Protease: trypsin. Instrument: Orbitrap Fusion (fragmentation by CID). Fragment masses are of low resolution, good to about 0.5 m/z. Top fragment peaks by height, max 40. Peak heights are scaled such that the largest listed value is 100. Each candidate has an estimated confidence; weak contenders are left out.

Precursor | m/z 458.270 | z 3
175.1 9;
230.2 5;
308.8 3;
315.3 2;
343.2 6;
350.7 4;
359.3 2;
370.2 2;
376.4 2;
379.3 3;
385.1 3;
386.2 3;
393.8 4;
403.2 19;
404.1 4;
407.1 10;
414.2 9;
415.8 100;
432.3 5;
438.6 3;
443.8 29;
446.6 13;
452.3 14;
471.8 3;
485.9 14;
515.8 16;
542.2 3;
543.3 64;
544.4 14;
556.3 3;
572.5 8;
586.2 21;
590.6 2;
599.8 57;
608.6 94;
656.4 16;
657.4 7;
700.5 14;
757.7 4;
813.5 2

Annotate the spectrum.
y1 (175.1); y3 (403.2); y5^2 (308.8); y7^2 (415.8); y9^2 (515.8); b1 (343.2); b2 (414.2); b3 (543.3); b4 (656.4); b5^2 (379.3); b7^2 (485.9); b9^2 (599.8); y4-17 (542.2); b5-18^2 (370.2); a1 (315.3); p-18^3 (452.3); y3+i (404.1); b3+i (544.4); b4+i (657.4)

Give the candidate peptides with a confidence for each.
  [TMT6plex]-LAELTGRPMR: 0.99

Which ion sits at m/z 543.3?
The peak at m/z 543.3 is b3: the first 3 residues (LAE), charge 1+.

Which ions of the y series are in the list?
y1, y3, y5, y7 and y9.

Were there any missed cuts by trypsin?
None were missed.